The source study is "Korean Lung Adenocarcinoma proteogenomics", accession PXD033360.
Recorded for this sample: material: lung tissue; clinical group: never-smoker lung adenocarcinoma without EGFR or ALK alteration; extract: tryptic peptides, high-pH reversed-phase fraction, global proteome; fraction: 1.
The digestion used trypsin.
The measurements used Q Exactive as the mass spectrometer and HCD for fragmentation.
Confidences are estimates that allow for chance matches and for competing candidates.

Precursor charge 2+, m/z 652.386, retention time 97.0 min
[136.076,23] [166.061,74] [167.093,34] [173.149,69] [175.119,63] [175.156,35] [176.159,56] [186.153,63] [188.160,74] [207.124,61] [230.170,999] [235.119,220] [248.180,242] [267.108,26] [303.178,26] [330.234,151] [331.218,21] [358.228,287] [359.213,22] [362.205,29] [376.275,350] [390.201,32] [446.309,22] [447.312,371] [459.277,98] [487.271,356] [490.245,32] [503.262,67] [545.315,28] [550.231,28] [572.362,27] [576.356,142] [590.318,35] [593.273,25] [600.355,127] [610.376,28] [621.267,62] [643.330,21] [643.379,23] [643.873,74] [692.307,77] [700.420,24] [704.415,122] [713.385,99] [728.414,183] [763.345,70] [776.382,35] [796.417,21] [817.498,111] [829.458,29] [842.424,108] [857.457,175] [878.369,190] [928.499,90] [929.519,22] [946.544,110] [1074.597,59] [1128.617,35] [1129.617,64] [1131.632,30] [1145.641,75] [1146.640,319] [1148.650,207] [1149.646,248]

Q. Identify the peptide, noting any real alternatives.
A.
1. [TMT6plex]-QELQEAK[TMT6plex]: 99%

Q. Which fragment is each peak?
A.
* 230.17 = tag ion
* 330.23 = a1
* 358.23 = b1
* 376.28 = y1
* 447.31 = y2
* 459.28 = a2
* 487.27 = b2
* 572.36 = a3
* 576.36 = y3
* 600.36 = b3
* 643.38 = precursor-H2O^2
* 643.87 = precursor-NH3^2
* 700.42 = a4
* 704.42 = y4
* 728.41 = b4
* 817.50 = y5
* 829.46 = a5
* 857.46 = b5
* 928.50 = b6
* 929.52 = y6-NH3
* 946.54 = y6